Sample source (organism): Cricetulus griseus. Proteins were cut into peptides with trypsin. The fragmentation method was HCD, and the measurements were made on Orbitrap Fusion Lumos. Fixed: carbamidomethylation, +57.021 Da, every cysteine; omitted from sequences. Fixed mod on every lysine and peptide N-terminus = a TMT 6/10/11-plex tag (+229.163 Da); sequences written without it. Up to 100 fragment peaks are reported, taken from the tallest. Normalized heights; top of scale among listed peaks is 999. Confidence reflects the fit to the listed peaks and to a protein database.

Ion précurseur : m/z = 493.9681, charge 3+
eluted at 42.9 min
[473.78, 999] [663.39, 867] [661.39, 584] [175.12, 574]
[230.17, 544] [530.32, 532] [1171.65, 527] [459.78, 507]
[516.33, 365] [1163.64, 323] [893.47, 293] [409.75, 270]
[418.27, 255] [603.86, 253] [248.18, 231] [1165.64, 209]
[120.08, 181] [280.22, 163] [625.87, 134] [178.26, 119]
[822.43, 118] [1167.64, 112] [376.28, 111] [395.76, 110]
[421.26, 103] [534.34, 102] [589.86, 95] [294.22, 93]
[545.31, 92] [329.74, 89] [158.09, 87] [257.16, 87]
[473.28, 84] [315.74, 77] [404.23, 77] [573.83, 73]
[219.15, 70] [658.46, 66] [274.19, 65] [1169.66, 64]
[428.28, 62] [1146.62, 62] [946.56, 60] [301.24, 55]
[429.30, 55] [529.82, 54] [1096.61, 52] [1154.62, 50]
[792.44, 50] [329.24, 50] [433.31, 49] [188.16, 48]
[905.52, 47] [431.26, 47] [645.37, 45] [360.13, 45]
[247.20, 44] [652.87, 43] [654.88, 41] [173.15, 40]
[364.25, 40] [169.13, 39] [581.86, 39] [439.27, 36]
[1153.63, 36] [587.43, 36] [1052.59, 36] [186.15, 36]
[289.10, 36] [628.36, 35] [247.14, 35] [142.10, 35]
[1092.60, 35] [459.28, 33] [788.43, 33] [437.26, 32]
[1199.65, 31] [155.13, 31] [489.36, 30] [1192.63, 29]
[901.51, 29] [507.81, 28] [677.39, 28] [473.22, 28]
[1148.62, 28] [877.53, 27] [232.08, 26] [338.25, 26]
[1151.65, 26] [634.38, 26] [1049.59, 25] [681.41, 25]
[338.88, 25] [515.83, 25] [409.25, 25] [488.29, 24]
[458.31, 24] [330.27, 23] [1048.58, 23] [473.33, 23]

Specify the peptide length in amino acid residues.
8 residues long.

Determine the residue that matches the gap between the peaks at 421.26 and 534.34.
The interval measures 113.08 and matches leucine or isoleucine (L/I), residue mass 113.08.

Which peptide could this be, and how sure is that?
KACQIFVR [99%]

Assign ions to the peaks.
175.12 (y_1+) | 274.19 (y_2+) | 421.26 (y_3+) | 534.34 (y_4+) | 822.43 (y_6+) | 893.47 (y_7+) | 587.43 (b_1+) | 294.22 (b_1++) | 329.74 (b_2++) | 409.75 (b_3++) | 946.56 (b_4+) | 473.78 (b_4++) | 530.32 (b_5++) | 603.86 (b_6++) | 158.09 (y_1-NH3+) | 257.16 (y_2-NH3+) | 404.23 (y_3-NH3+) | 516.33 (y_4-H2O+) | 645.37 (y_5-NH3+) | 488.29 (precursor-NH3+++) | 360.13 (internal-ACQ) | 473.22 (internal-ACQI) | 120.08 (imm(F)) | 230.17 (intact tag)

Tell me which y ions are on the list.
y1, y2, y3, y4, y6 and y7.